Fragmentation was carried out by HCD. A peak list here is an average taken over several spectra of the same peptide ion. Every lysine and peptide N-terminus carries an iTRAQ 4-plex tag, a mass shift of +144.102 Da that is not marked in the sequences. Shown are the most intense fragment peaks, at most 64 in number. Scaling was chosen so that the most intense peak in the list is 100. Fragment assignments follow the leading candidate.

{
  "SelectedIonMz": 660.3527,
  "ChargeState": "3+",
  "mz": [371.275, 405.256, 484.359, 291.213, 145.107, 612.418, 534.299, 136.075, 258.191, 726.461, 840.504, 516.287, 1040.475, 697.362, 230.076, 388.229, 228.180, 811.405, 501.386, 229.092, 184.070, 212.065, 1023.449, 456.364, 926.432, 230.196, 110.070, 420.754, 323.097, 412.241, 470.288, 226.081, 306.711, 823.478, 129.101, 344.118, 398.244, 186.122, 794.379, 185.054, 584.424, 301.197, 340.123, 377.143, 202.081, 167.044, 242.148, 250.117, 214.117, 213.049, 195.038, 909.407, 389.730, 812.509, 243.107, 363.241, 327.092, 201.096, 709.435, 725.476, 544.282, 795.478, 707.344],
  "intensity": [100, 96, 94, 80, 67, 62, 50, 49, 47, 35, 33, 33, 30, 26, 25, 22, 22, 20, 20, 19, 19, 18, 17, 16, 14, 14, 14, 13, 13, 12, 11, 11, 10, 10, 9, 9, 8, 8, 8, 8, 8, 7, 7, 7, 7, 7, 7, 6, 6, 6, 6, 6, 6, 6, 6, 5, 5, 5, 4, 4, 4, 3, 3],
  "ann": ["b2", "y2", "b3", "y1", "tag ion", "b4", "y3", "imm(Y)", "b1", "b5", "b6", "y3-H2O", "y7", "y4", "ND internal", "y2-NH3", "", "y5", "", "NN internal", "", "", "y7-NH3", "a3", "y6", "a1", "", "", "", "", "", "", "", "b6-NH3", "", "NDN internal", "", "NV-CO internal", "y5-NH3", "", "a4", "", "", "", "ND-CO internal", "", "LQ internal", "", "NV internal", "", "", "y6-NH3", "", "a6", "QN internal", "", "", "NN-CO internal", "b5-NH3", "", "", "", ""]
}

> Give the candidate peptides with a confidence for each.
  IILQNNVNDNYENK (prob. 0.99)